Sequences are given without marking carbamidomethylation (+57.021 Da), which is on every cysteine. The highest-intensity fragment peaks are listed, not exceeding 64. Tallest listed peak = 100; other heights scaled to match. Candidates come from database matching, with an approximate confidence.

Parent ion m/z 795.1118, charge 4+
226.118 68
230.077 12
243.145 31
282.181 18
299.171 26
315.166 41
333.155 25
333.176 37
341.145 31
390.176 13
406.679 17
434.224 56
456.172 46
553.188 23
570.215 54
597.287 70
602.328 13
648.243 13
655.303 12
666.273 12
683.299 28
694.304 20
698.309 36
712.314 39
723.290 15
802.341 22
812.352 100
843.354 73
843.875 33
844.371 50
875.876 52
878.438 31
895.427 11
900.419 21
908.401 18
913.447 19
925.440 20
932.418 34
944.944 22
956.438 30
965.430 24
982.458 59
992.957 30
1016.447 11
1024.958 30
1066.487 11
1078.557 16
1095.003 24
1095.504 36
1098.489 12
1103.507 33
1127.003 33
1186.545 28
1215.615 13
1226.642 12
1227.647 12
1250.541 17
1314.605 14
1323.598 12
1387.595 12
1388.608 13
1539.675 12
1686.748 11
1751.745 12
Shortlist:
- NKPDQDNLGFGQIFTDHM[Oxidation]FIMDYTEGK [confident, 99%]
Calculated monoisotopic mass: 3176.4219 Da
Precursor mass error: -1.2 ppm
Cleavages seen: 20 of 26
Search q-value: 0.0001
Protein match: Branched-chain-amino-acid aminotransferase (Cthe_0856, A3DDR1)
Neutral mass: 3176.418 Da
Order not shown by the fragments: N1-K2, P3-D4, Q5-D6, T15-D16, E25-K27
Labelled peaks:
333.176 → y3 +EGK
434.224 → y4 +T
597.287 → y5 +Y
712.314 → y6 +D
843.354 → y7 +M
956.438 → y8 +I
1103.507 → y9 +F
1250.541 → y10 +M[Oxidation]
1387.595 → y11 +H
694.304 → y11²⁺
802.341 → y13²⁺ +TD
875.876 → y14²⁺ +F
932.418 → y15²⁺ +I
1024.958 → y17²⁺ +GQ
1098.489 → y18²⁺ +F
1127.003 → y19²⁺ +G
908.401 → y23³⁺
243.145 → b2 +NK
698.309 → b6
812.352 → b7 +N
406.679 → b7²⁺
925.440 → b8 +L
982.458 → b9 +G
1186.545 → b11 +FG
1314.605 → b12 +Q
315.166 → y3-H2O
1323.598 → y11-CH4SO
1539.675 → y13-CH4SO
1686.748 → y14-CH4SO
843.875 → y14-CH4SO²⁺
900.419 → y15-CH4SO²⁺
992.957 → y17-CH4SO²⁺
1016.447 → y17-NH3²⁺
1066.487 → y18-CH4SO²⁺
1095.003 → y19-CH4SO²⁺
226.118 → b2-NH3
341.145 → b6-NH3²⁺
965.430 → b9-NH3
230.077 → int DN
299.171 → int GQI
333.155 → int FGQ
390.176 → int GFGQ
456.172 → int PDQD
570.215 → int PDQDN
683.299 → int PDQDNL
844.371 → y14-CH4SO²⁺ iso1
1095.504 → y19-CH4SO²⁺ iso1
1388.608 → y11 iso1

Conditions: Proteolysis was carried out with trypsin. Fragmentation by HCD; spectra measured on Q Exactive.